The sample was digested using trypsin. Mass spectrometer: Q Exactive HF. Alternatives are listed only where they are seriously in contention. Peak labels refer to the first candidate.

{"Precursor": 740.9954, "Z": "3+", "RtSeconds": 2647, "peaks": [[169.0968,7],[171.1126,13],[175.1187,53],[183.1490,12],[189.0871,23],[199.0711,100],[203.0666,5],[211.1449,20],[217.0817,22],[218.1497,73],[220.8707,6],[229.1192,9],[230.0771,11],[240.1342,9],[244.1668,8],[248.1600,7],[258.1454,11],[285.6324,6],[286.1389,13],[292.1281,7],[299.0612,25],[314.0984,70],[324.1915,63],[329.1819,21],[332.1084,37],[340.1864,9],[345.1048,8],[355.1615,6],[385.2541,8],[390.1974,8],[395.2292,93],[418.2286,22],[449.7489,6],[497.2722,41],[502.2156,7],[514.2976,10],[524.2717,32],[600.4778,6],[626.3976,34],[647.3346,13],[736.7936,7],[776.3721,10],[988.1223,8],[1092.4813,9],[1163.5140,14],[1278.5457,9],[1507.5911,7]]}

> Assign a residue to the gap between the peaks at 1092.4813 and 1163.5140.
The gap is 71.0327, which matches alanine (A), residue mass 71.0371.

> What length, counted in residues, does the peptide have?
20 residues long.

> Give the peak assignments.
y3 +NEK = 390.1974, y5 +KE = 647.3346, y6 +E = 776.3721, y9 +NSD = 1092.4813, y10 +A = 1163.5140, y11 +D = 1278.5457, b2 +DT = 217.0817, b3 +D = 332.1084, b5 +IG = 502.2156, y2-H2O = 258.1454, b2-H2O = 199.0711, b3-H2O = 314.0984, a2 = 189.0871, internal DIG = 286.1389, internal NDD = 345.1048

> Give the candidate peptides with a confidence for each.
- DTDIGLVNDDANSDEKENEK (0.99)

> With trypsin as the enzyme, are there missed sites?
Yes, 1; the enzyme did not cut after K16.

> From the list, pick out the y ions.
y3, y5, y6, y9, y10 and y11.

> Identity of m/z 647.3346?
m/z 647.3346 = y5; the last 5 residues (KENEK), charge 1+.

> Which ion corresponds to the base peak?
m/z 199.0711: b2-H2O, the first 2 residues (DT), charge 1+ after loss of water.